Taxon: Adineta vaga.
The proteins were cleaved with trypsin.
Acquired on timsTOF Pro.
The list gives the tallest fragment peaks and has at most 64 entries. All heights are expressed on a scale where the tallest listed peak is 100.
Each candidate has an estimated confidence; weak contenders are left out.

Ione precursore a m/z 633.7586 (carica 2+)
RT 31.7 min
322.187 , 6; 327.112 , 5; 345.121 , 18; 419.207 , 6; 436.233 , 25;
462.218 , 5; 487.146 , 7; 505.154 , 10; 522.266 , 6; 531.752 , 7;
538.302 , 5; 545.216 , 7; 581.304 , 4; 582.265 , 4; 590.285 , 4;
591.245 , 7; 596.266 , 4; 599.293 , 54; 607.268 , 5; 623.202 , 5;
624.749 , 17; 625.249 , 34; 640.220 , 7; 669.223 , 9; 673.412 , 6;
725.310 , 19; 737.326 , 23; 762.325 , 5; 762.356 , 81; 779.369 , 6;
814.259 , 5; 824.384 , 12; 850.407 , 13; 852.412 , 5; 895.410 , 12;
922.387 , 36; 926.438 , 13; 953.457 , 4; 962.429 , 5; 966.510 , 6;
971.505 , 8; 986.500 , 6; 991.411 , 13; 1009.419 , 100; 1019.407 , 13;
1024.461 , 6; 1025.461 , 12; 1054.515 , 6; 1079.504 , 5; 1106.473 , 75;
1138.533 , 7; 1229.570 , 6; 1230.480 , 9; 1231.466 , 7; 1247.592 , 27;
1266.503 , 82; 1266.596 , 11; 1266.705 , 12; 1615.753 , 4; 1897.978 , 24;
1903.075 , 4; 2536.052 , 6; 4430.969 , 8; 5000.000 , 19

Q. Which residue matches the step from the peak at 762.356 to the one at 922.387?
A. Observed 160.031, residue mass 160.031, matched to cysteine (C) with carbamidomethylation.

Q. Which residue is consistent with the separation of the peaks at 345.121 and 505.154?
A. The two peaks differ by 160.033; this matches cysteine (C) with carbamidomethylation, residue mass 160.031.

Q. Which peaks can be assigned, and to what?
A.
y_2 +FR: 322.187
y_3 +N: 436.233
y_4 +Y: 599.293
y_5 +Y: 762.356
y_6 +C[+57.0215]: 922.387
y_7 +S: 1009.419
y_8 +P: 1106.473
b_3 +C[+57.0215]PS: 345.121
b_4 +C[+57.0215]: 505.154
y_3-NH3: 419.207
y_4-NH3: 582.265
y_7-H2O: 991.411
b_3-H2O: 327.112
b_4-H2O: 487.146
precursor-H2O++: 624.749
precursor: 1266.503

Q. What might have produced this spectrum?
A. C[+57.0215]PSC[+57.0215]YYNFR
How sure: confident